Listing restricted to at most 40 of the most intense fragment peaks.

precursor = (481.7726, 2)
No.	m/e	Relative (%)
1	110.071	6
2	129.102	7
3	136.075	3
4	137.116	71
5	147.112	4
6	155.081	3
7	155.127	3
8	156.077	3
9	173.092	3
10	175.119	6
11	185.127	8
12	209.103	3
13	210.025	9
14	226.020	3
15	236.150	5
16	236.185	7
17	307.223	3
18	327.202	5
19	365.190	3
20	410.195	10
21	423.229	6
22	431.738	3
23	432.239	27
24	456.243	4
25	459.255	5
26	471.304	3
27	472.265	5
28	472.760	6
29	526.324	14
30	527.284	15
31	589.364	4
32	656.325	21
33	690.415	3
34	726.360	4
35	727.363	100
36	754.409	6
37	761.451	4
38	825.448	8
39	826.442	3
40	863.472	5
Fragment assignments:
185.127  y1 +R(+10.01)
327.202  y3 +AA
456.243  y4 +E
527.284  y5 +A
656.325  y6 +E
727.363  y7 +A
863.472  y8 +K(+8.01)
432.239  y8(2+)
236.185  b2 +VK(+8.01)
307.223  b3 +A
Candidate: VK(+8.01)AEAEAAR(+10.01)
Confidence: confident, 99%
Precursor mass error: -0.5 ppm | Share of listed intensity explained: 47% | Backbone bonds with an ion: 7 of 8 | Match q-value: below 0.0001 | Protein's organism: Homo sapiens | Observed mass: 961.531 Da

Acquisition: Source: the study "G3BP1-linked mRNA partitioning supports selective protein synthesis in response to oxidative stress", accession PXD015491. Biological source: Homo sapiens. Sample conditions: strain: PC-3; material: cells; extract: streptavidin pull-down of APEX-biotinylated proteins; silac mix: light empty-vector APEX control and heavy APEX-G3BP1. Protein cleavage by trypsin. Peptides were fragmented with HCD and the spectra were recorded on Orbitrap Fusion Lumos.